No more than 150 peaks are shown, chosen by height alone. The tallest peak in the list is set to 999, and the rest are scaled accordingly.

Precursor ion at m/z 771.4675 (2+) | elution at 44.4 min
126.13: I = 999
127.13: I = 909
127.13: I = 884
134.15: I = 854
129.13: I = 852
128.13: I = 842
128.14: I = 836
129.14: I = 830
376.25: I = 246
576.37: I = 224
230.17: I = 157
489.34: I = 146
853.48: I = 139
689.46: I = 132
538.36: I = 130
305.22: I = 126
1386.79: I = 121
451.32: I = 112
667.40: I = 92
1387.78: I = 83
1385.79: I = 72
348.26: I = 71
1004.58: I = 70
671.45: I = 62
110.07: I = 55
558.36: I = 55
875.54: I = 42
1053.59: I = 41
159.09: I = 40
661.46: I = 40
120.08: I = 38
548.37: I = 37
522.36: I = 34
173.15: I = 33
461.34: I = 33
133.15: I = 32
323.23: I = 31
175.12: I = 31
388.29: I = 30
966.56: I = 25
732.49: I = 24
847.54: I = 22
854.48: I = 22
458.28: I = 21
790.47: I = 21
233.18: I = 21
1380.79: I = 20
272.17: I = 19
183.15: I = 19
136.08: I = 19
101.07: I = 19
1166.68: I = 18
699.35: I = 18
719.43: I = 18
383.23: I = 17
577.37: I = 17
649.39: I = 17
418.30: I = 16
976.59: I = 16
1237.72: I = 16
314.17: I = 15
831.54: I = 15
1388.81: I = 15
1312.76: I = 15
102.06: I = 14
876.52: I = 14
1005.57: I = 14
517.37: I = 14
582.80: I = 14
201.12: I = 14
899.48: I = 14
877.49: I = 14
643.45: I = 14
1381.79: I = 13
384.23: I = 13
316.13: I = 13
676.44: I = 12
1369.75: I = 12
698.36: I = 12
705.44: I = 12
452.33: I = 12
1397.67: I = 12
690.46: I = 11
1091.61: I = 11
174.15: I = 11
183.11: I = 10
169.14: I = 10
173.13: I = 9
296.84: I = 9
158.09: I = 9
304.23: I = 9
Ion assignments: 102.06 imm. E, 126.13 tag reporter, 127.13 tag reporter, 127.13 tag reporter, 128.13 tag reporter, 128.14 tag reporter, 129.13 tag reporter, 129.14 tag reporter, 133.15 tag reporter, 134.15 tag reporter, 159.09 imm. W, 183.11 internal IS-H2O, 201.12 internal IS, 305.22 intact tag, 316.13 internal WE, 348.26 a1+, 376.25 b1+, 451.32 y1+, 452.33 y1+ iso1, 461.34 a2+, 489.34 b2+, 538.36 y2+, 548.37 a3+, 558.36 b3-H2O+, 576.37 b3+, 649.39 y3-H2O+, 661.46 a4+, 667.40 y3+, 671.45 b4-H2O+, 689.46 b4+, 690.46 b4+ iso1, 847.54 a5+, 853.48 y4+, 854.48 y4+ iso1, 875.54 b5+, 966.56 y5+, 1004.58 b6+, 1053.59 y6+, 1091.61 b7+, 1166.68 y7+
Suggested sequence: (tmtpro)-AISIWESK(tmtpro)
ID confidence: 0.99
Modifications: a TMTpro tag on the N-terminus and a TMTpro tag on K8; Elemental formula: C59[13C]14H118N12[15N]4O19; Monoisotopic mass: 1540.9110 Da; Mass error: +6.1 ppm; Bonds covered: 7 of 7; From protein: 5'(3')-deoxyribonucleotidase, mitochondrial (Nt5m, Q8VCE6); Organism: Mus musculus; Residues whose order the peaks leave open: none

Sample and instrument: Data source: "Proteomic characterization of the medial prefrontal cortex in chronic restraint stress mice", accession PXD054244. Source species: Mus musculus. Sample conditions: material: medial prefrontal cortex. Proteins were cut into peptides with trypsin. Note that the instrument was Orbitrap Fusion Lumos.